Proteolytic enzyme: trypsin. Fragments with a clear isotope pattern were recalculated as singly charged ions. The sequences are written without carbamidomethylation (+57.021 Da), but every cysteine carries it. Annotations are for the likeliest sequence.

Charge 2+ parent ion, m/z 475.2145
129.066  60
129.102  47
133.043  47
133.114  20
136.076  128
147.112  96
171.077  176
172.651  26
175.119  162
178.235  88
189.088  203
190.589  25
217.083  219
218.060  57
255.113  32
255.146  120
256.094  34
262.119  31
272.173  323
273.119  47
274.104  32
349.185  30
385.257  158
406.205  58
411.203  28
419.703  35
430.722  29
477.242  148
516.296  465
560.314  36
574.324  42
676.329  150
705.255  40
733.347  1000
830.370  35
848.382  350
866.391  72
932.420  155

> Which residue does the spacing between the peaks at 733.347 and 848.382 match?
The spacing comes out at 115.035. That corresponds to aspartate (D), residue mass 115.027.

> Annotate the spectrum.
{"175.12": "y1 +R", "272.17": "y2 +P", "385.26": "y3 +L", "516.30": "y4 +M", "676.33": "y5 +C", "733.35": "y6 +G", "848.38": "y7 +D", "217.08": "b2 +TD", "274.10": "b3 +G", "255.15": "y2-17", "830.37": "y7-18", "256.09": "b3-18", "189.09": "a2", "218.06": "int(GC)", "133.04": "imm C(cam)"}

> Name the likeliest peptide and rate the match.
* TDGCMLPR [0.99]